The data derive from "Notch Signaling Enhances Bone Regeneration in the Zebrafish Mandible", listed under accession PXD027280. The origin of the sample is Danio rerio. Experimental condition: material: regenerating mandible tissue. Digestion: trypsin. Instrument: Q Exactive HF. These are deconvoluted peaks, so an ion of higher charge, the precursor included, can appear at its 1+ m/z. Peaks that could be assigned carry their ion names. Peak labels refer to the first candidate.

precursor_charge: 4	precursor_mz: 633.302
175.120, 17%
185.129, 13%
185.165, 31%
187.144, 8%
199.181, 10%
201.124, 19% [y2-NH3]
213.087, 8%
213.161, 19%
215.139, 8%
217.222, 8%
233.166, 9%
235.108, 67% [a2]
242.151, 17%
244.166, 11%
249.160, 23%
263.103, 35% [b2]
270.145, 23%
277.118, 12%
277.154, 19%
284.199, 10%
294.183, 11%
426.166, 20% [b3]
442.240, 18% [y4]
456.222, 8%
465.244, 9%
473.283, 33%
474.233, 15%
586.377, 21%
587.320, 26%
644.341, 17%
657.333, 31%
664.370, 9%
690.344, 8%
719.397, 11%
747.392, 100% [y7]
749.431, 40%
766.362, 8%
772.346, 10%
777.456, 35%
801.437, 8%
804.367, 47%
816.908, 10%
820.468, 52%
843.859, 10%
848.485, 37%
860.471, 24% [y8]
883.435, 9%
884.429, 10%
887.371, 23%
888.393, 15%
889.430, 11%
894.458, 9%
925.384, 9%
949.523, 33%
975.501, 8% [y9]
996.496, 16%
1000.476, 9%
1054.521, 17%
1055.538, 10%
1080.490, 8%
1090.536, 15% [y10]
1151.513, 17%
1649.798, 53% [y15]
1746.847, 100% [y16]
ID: DFYLASSPPDSFLDDLPAHHSAK
Certainty: highly likely, 90%
Modified residues: none
Theoretical neutral mass: 2529.1812 Da
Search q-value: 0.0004
Protein match: 5'-AMP-activated protein kinase catalytic subunit alpha-1 (prkaa1, A5WUM0)
Position in protein: 340-362
Measured neutral mass: 2529.179 Da
Residues whose order the peaks leave open: D1-F2, L4-S7, P9-L13, P17-H19, H20-K23